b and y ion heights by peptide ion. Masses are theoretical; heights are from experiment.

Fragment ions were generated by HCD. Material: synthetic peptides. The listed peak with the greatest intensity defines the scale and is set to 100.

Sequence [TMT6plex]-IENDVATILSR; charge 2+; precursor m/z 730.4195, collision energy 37
175.119, 50 [y1]
262.151, 10 [y2]
343.254, 71 [b1]
375.235, 11 [y3]
472.297, 28 [b2]
488.319, 7 [y4]
586.340, 9 [b3]
589.367, 7 [y5]
660.404, 16 [y6]
701.367, 100 [b4]
759.472, 81 [y7]
800.435, 33 [b5]
871.472, 40 [b6]
874.499, 14 [y8]
972.520, 50 [b7]
988.542, 31 [y9]
1085.604, 18 [b8]
1117.585, 51 [y10]
1198.688, 8 [b9]

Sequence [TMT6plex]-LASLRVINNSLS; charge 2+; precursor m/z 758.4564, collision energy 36
219.134, 6 [y2]
343.254, 37 [b1]
414.291, 17 [b2]
435.292, 5 [b6^2]
491.834, 7 [b7^2]
501.323, 12 [b3]
548.856, 16 [b8^2]
605.877, 36 [b9^2]
614.407, 9 [b4]
649.393, 100 [b10^2]
705.935, 49 [b11^2]
770.509, 3 [b5]
869.577, 2 [b6]
902.505, 3 [y8]
982.661, 3 [b7]
1015.589, 3 [y9]
1096.704, 3 [b8]
1102.621, 9 [y10]
1173.659, 22 [y11]
1210.747, 2 [b9]
1297.779, 5 [b10]

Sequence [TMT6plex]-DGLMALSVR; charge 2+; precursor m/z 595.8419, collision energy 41
175.119, 94 [y1]
274.187, 8 [y2]
345.197, 30 [b1]
361.219, 8 [y3]
402.219, 21 [b2]
474.303, 7 [y4]
515.303, 56 [b3]
545.341, 10 [y5]
646.343, 89 [b4]
676.381, 13 [y6]
717.380, 100 [b5]
789.465, 4 [y7]
830.464, 30 [b6]
846.487, 79 [y8]
917.496, 19 [b7]

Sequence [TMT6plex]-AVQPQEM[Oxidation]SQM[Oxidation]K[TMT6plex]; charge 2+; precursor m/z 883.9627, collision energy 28
301.207, 21 [b1]
376.276, 10 [y1]
400.276, 40 [b2]
523.311, 6 [y2]
528.334, 100 [b3]
620.299, 15 [y8^2]
651.370, 4 [y3]
684.328, 4 [y9^2]
733.863, 2 [y10^2]
738.402, 5 [y4]
753.446, 5 [b5]
882.488, 12 [b6]
1029.524, 4 [b7]
1239.591, 24 [y8]
1244.614, 3 [b9]
1367.650, 5 [y9]

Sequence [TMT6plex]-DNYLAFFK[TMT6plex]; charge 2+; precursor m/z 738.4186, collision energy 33
345.197, 87 [b1]
376.276, 85 [y1]
459.240, 53 [b2]
523.344, 80 [y2]
622.303, 85 [b3]
670.413, 80 [y3]
735.387, 100 [b4]
741.450, 99 [y4]
806.425, 84 [b5]
854.534, 39 [y5]
953.493, 42 [b6]
1017.597, 14 [y6]
1100.561, 16 [b7]
1131.640, 20 [y7]

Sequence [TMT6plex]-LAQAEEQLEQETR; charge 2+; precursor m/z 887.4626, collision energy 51
175.119, 63 [y1]
276.167, 47 [y2]
343.254, 100 [b1]
405.209, 4 [y3]
414.291, 69 [b2]
533.268, 9 [y4]
542.350, 73 [b3]
613.387, 35 [b4]
662.310, 2 [y5]
742.430, 28 [b5]
775.394, 2 [y6]
871.472, 11 [b6]
999.531, 3 [b7]

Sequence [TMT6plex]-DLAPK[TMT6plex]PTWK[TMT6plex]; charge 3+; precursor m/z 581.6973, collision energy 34
345.197, 37 [b1]
376.276, 32 [y1]
458.281, 26 [b2]
492.318, 89 [b5^2]
529.318, 68 [b3]
562.355, 21 [y2]
591.368, 16 [b7^2]
607.887, 100 [y6^2]
643.405, 37 [y7^2]
663.403, 5 [y3]
684.408, 11 [b8^2]
699.947, 32 [y8^2]
760.456, 63 [y4]

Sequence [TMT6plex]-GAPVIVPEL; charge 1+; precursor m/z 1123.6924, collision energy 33
287.192, 5 [b1]
358.229, 31 [b2]
455.282, 6 [b3]
457.266, 2 [y4]
554.350, 51 [b4]
667.434, 100 [b5]
766.502, 69 [b6]
992.598, 2 [b8]

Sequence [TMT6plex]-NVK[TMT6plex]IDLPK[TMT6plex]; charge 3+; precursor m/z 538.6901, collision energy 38
237.168, 1 [y2^2]
344.213, 10 [b1]
376.276, 14 [y1]
400.773, 11 [b3^2]
443.282, 3 [b2]
457.315, 5 [b4^2]
473.328, 34 [y2]
514.829, 100 [b5^2]
571.371, 11 [b6^2]
586.413, 29 [y3]
619.897, 1 [b7^2]
635.929, 5 [y7^2]
701.440, 6 [y4]
800.539, 1 [b3]
814.524, 3 [y5]
1028.651, 4 [b5]
1141.734, 1 [b6]

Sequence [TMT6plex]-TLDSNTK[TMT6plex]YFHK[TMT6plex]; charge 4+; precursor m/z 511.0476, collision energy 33
257.171, 40 [y2^2]
330.705, 14 [y3^2]
376.276, 100 [y1]
412.237, 9 [y4^2]
427.929, 6 [y6^3]
444.302, 9 [b2]
494.954, 26 [y8^3]
513.335, 85 [y2]
555.972, 5 [b10^3]
559.329, 34 [b3]
590.866, 16 [y5^2]
609.858, 70 [b7^2]
641.390, 8 [y6^2]
646.361, 13 [b4]
660.403, 28 [y3]
691.390, 55 [b8^2]
760.404, 14 [b5]
764.924, 29 [b9^2]
823.466, 9 [y4]

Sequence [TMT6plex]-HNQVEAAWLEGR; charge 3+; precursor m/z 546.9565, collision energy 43
175.119, 25 [y1]
184.118, 11 [b1^2]
232.140, 43 [y2]
241.140, 57 [b2^2]
305.169, 100 [b3^2]
354.703, 12 [b4^2]
361.183, 20 [y3]
367.229, 62 [b1]
419.224, 11 [b5^2]
454.743, 3 [b6^2]
474.267, 31 [y4]
481.272, 63 [b2]
609.331, 36 [b3]
660.346, 27 [y5]
708.399, 6 [b4]
731.383, 20 [y6]
802.421, 22 [y7]
837.442, 5 [b5]
908.479, 5 [b6]
931.463, 23 [y8]
979.516, 2 [b7]
1030.532, 3 [y9]

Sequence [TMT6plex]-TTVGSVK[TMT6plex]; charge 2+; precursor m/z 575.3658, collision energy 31
331.218, 51 [b1]
376.276, 61 [y1]
432.266, 47 [b2]
475.344, 6 [y2]
531.334, 53 [b3]
562.376, 20 [y3]
588.355, 20 [b4]
619.398, 100 [y4]
675.387, 8 [b5]
718.466, 39 [y5]
774.456, 27 [b6]
819.514, 64 [y6]